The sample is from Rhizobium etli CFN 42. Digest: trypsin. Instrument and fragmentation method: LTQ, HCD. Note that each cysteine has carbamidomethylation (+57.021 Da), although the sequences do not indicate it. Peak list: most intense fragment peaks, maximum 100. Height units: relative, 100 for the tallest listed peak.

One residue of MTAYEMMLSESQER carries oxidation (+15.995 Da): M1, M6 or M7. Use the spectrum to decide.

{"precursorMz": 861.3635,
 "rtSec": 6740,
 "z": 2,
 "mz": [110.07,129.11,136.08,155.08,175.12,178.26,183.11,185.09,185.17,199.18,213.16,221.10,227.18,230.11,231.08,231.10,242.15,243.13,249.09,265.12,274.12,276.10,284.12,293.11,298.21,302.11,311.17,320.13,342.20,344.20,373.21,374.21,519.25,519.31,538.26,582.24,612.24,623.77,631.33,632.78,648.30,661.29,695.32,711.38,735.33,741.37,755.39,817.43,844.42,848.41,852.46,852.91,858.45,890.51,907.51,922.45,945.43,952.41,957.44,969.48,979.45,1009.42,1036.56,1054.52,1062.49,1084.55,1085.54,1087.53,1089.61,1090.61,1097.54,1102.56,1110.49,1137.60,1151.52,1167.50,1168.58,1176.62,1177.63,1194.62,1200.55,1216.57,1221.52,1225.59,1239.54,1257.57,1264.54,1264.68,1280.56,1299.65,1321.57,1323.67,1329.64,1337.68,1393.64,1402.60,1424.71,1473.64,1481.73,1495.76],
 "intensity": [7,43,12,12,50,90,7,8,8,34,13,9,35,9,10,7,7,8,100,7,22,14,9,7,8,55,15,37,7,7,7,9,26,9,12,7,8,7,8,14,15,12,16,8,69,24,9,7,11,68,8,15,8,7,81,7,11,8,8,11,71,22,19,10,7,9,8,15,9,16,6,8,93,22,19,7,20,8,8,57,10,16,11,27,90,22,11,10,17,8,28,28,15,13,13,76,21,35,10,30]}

The site is M1: M(ox)TAYEMMLSESQER. The signal assigned to b2 at 249.09, y9 at 1110.49 and y10 at 1239.54 is compatible with M1 and not with M6. The observation of b2 at 249.09, y9 at 1110.49 and y10 at 1239.54 is consistent with M1 and inconsistent with M7.

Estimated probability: 99%
Peak assignments: y1 = 175.12; y4 = 519.25; y5 = 648.30; y6 = 735.33; y7 = 848.41; y8 = 979.45; y9 = 1110.49; y10 = 1239.54; y11 = 1402.60; y12 = 1473.64; b2 = 249.09; b3 = 320.13; b5 = 612.24; y10-H2O = 1221.52; b2-CH4SO = 185.09; b2-H2O = 231.08; b3-H2O = 302.11; a2 = 221.10; imm. Y = 136.08